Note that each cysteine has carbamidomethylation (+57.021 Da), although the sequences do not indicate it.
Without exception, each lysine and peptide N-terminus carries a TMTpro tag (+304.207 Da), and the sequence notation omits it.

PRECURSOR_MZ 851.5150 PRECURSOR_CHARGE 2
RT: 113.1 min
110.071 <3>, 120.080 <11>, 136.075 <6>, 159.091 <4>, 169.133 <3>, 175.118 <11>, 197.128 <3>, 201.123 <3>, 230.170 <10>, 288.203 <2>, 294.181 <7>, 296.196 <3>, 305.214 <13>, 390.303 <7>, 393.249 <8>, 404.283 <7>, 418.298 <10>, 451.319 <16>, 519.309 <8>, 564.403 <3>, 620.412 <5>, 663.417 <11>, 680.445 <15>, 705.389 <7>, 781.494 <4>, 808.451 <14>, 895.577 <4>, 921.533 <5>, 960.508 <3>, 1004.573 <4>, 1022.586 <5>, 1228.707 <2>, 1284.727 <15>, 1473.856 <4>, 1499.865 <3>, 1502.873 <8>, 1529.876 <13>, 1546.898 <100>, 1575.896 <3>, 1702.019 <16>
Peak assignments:
175.118  y(1) +R
288.203  y(2) +L
680.445  y(6)
781.494  y(7) +T
1284.727  y(12)
418.298  b(1) +L
808.451  b(5)
921.533  b(6) +I
1022.586  b(7) +T
663.417  y(6)-17
1004.573  b(7)-18
390.303  a(1)
1702.019  prec
294.181  int. PPV
296.196  int. PVV
393.249  int. PPVV
120.080  immonium F
305.214  intact tag
Candidate: LGGFEITPPVVLR
Confidence in the match: 0.99
Competing matches: none close
Mods: only the fixed ones | Formula: C74[13C]7H133N17[15N]2O20 | Monoisotopic mass: 1701.0150 Da | Precursor error: +0.3 ppm | Intensity explained: 42% | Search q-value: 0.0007 | From protein: Nucleophosmin (Npm1, Q61937) | Taxon: Mus musculus | Observed mass: 1701.015 Da | Termini: one end was not made by the enzyme | Stretches of unproven order: G2-E5, P8-V11

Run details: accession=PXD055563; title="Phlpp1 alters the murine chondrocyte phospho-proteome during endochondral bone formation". Sample organism: Mus musculus. Sample details: material: chondrocytes; extract: total protein (unenriched); fraction: 04. Protease used: trypsin. Instrument = Orbitrap Fusion Lumos.